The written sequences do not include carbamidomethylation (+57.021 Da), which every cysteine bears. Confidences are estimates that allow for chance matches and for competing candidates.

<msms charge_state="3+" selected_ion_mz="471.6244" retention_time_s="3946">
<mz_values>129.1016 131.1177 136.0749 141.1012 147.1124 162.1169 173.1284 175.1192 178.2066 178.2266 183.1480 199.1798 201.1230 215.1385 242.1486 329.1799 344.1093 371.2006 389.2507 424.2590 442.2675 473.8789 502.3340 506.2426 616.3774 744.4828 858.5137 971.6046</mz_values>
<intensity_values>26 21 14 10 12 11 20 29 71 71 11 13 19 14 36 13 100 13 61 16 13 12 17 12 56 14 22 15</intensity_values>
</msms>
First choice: LQSLIK[+114.0429]NITLR
Estimated confidence: confident
Mods: a diglycine remnant of ubiquitin on K6
Matched intensity: 37%
Bonds covered: 8 of 10
From protein: Helicase-like transcription factor (HLTF, Q14527)
Residues: 633-643
Organism: Homo sapiens
Peak assignments: y3 (389.2507); y5 (616.3774); b2 (242.1486); y1 (175.1192); y6 (858.5137); y4 (502.3340); b4-H2O (424.2590); y7 (971.6046); b4 (442.2675); b3 (329.1799)

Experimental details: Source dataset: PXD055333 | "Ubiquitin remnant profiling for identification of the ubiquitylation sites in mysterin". Source species: Homo sapiens. Conditions of this sample: strain: HEK293T; material: cells; genotype: mysterin wild type overexpression; extract: K-ε-GG ubiquitin remnant peptide enrichment. Peptides were generated by digestion with trypsin. The spectra come from Orbitrap Fusion Lumos, and fragmentation was by HCD.